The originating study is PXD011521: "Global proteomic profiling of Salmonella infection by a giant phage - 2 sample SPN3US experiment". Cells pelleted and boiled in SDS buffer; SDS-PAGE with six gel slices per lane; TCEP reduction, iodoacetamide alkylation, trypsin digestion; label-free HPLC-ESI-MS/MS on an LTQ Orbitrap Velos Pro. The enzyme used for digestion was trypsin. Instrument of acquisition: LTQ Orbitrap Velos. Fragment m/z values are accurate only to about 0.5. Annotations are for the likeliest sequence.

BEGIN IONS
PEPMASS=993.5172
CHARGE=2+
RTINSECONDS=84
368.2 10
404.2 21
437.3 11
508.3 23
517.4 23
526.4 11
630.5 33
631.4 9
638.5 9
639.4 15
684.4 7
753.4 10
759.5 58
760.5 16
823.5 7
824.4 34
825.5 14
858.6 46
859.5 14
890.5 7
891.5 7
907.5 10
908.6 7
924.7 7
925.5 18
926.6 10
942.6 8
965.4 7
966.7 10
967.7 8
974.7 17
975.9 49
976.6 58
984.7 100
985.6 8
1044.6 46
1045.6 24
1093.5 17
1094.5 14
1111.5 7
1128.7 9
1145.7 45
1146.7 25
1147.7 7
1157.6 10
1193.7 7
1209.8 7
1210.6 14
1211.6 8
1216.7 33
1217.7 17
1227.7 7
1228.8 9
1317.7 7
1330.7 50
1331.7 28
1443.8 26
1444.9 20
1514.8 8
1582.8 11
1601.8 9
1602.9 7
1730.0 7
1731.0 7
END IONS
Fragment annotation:
  404.2 y3
  517.4 y4
  630.5 y5
  759.5 y6
  858.6 y7
  1044.6 y8
  1145.7 y9
  1216.7 y10
  1330.7 y11
  1443.8 y12
  1514.8 y13
  1601.8 y14
  1730.0 y15
  942.6 b9
  1227.7 b11
  1582.8 b14
  368.2 b3-NH3
  526.4 b5-NH3
  638.5 b6-H2O
  639.4 b6-NH3
  753.4 b7-NH3
  823.5 b8-H2O
  824.4 b8-NH3
  925.5 b9-NH3
  1111.5 b10-NH3
  1209.8 b11-H2O
  1210.6 b11-NH3
  1128.7 b10 or y9-NH3
  984.7 prec-H2O++
  631.4 y5 iso1
  760.5 y6 iso1
  825.5 b8-NH3 iso1
  859.5 y7 iso1
  926.6 b9-NH3 iso1
  1045.6 y8 iso1
  1146.7 y9 iso1
  1211.6 b11-NH3 iso1
  1217.7 y10 iso1
  1331.7 y11 iso1
  1444.9 y12 iso1
  1602.9 y14 iso1
  1731.0 y15 iso1
Candidate sequences: {"QQQSALNATWVELLQTR": "99%"}
Mass error: -6.6 ppm; Matched intensity: 74%; Backbone bonds with an ion: 13 of 16; Stretches of unproven order: Q15-R17